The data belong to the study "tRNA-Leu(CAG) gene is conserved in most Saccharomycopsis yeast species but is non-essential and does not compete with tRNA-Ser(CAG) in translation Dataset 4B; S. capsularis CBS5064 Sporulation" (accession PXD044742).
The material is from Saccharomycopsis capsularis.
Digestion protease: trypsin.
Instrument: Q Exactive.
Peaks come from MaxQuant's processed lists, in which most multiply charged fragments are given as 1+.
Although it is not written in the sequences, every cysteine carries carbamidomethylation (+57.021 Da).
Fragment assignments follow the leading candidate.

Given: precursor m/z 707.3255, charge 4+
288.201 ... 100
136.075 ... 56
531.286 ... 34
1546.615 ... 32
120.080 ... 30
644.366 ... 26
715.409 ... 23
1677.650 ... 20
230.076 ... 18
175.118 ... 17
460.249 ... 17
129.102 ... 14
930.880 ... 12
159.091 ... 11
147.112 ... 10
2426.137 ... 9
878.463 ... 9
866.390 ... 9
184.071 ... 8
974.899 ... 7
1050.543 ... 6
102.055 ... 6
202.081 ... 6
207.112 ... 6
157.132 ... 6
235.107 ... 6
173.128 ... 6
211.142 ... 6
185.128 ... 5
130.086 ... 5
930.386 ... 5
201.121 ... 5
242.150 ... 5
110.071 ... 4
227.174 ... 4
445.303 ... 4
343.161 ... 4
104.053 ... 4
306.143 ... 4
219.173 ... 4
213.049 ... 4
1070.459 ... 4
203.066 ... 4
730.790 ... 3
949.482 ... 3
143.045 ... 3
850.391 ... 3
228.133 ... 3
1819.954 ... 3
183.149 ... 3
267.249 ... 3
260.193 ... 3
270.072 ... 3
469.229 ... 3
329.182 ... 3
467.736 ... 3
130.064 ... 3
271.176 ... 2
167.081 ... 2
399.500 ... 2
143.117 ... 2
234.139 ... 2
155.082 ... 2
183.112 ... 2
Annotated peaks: 175.118 = y1+ +R | 288.201 = y2+ +L | 460.249 = y4+ +GD | 531.286 = y5+ +A | 644.366 = y6+ +I | 715.409 = y7+ +A | 878.463 = y8+ +Y | 1050.543 = y10+ +TA | 2426.137 = y23+ | 230.076 = b2+ +ND | 1546.615 = b15+ | 1677.650 = b16+ +M | 974.899 = b19++ +VTA | 271.176 = y2-NH3+ | 213.049 = b2-NH3+ | 270.072 = b3-NH3+ | 930.386 = b18-H2O++ | 930.880 = b18-NH3++ | 202.081 = a2+ | 157.132 = int. AI-CO | 173.128 = int. VT-CO | 183.112 = int. VT-H2O | 185.128 = int. AI | 201.121 = int. VT | 207.112 = int. AY-CO | 235.107 = int. AY | 242.150 = int. IAG | 306.143 = int. AYA | 104.053 = Imm-M | 110.071 = Imm-H | 120.080 = Imm-F | 136.075 = Imm-Y
Suggested sequence: NDGNPATHAFVASPEMVTAYAIAGDLR + a calcium ion in place of two protons (+37.947 Da) (site open) (40%)
Measured neutral mass: 2825.273 Da